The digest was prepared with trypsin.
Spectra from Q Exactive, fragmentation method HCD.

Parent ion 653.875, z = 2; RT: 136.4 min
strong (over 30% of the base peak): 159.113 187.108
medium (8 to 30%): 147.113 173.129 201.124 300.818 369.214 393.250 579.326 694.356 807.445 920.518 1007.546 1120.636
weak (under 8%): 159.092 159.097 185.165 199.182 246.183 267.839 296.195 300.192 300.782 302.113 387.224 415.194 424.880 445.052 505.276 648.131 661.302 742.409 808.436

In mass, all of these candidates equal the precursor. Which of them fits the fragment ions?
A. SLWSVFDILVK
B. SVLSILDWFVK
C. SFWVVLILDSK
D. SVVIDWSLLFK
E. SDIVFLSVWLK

Chosen: B (SVLSILDWFVK). The matched b and y ions number 3 for A, 12 for B, 1 for C, 3 for D and 1 for E.

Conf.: very strong
Peak annotations:
- y1, 147.113
- imm. W, 159.092
- a2, 159.113
- int. LS-CO, 173.129
- b2, 187.108
- int. LS, 201.124
- y2, 246.183
- b3, 300.192
- int. DW, 302.113
- b4-H2O, 369.214
- b4, 387.224
- y3, 393.250
- int. LDW, 415.194
- y4, 579.326
- y5, 694.356
- y6, 807.445
- y7, 920.518
- y8, 1007.546
- y9, 1120.636